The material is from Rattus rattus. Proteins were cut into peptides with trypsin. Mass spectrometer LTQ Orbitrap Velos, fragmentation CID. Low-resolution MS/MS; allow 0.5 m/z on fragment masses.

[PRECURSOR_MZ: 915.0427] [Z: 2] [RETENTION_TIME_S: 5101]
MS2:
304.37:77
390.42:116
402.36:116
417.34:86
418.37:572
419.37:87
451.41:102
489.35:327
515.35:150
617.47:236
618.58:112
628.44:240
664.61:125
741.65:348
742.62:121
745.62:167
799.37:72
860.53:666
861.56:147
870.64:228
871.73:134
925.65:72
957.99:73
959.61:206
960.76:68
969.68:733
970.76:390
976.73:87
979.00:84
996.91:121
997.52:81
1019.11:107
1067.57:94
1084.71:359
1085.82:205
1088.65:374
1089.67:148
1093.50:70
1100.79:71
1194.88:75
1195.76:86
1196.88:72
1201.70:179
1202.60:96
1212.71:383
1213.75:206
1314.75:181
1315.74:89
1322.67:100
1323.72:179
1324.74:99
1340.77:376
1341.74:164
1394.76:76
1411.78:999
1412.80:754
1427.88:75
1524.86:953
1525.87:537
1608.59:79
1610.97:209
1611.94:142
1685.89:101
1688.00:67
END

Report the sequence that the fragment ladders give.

Precursor neutral mass is 1828.071 Da (m/z 915.0427, charge state 2+).

Series: y; read from: C-terminus; start: water plus a proton (19.018):
y ion 402.36: +383.34 = an unread stretch
y ion 515.35: +112.99 = L/I
y ion 628.44: +113.09 = L/I
y ion 741.65: +113.21 = L/I
y ion 870.64: +128.99 = E
y ion 969.68: +99.04 = V
y ion 1084.71: +115.03 = D
y ion 1212.71: +128.00 = Q
y ion 1340.77: +128.06 = Q
y ion 1411.78: +71.01 = A
Whole peptide (MH+) minus the last y ion: 417.30 = L/I with the terminal +304.21

The b series goes from the N-terminus, and its starting value is a proton (1.007):
b1 418.37: +417.36 = L/I with the terminal +304.21
b2 489.35: +70.98 = A
b3 617.47: +128.12 = Q
b4 745.62: +128.15 = Q
b5 860.53: +114.91 = D
b6 959.61: +99.08 = V
b7 1088.65: +129.04 = E
b8 1201.70: +113.05 = L/I
b9 1314.75: +113.05 = L/I
b10 1427.88: +113.13 = L/I
The last b ion falls 383.19 short of MH+ minus water, which corresponds to an unread stretch

Result: [iTRAQ8plex]-LAQQDVELLL[383.34], incomplete where a mass is shown. Each L may be isoleucine.

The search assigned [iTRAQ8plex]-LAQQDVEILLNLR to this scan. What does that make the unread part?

- NLR: calculated 383.228, observed 383.34
Its calculated mass is 1828.073 Da, and the precursor gives 1828.071.

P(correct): 0.99
Assignments: y12 (1411.78), y12 iso1 (1412.80), y8 (969.68), b5 (860.53), b1 (418.37), y8 iso1 (970.76), y10 (1212.71), y11 (1340.77), b7 (1088.65), y9 (1084.71), y6 (741.65), b2 (489.35), y5 (628.44), b3 (617.47), y7 (870.64), y10 iso1 (1213.75), b6 (959.61), y9 iso1 (1085.82), b9 (1314.75), b8 (1201.70), y11-NH3 (1323.72), b4 (745.62), y11 iso1 (1341.74), y4 (515.35), b7 iso1 (1089.67), b5 iso1 (861.56), y7 iso1 (871.73), y6 iso1 (742.62), a1 (390.42), y3 (402.36), b3 iso1 (618.58), y11-NH3 iso1 (1324.74), b8 iso1 (1202.60), b9 iso1 (1315.74), b1 iso1 (419.37), y10-NH3 (1195.76), y12-NH3 (1394.76), y10-H2O (1194.88), b10 (1427.88), y10-NH3 iso1 (1196.88), b6 iso1 (960.76)